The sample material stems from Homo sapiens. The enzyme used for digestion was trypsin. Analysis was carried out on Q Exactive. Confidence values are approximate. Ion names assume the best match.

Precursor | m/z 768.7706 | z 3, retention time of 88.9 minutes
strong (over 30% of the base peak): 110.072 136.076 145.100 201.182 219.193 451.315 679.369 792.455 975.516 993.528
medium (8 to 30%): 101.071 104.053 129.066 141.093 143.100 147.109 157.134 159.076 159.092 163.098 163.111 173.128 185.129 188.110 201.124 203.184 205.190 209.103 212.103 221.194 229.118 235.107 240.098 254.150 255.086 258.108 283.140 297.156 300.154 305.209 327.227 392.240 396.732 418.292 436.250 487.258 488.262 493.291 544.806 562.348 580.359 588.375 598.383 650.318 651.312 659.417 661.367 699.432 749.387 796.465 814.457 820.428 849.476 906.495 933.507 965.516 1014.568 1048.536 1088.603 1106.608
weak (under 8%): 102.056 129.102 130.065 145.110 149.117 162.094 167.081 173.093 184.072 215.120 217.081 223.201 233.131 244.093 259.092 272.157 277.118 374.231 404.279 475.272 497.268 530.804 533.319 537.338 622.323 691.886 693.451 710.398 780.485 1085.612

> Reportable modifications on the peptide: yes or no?
Yes, specifically an iTRAQ 8-plex tag on the N-terminus and an iTRAQ 8-plex tag on K16.

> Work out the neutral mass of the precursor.
2303.290 Da, where the mass equals 3 times (m/z − 1.00728).

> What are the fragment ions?
451.315	y1
975.516	b7-18
679.369	b3
993.528	b7
792.455	b4
814.457	y4
699.432	y3
598.383	y2
305.209	cleaved tag
1106.608	b8
1088.603	b8-18
254.150	int(LAS-18)
159.092	imm. W
906.495	b6
493.291	b2
1014.568	y6
392.240	b1
849.476	b5
272.157	int(LAS)
1085.612	y7

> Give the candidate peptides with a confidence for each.
(itraq8)-STWIGGSILASLDTFK(itraq8) [firm, 99%]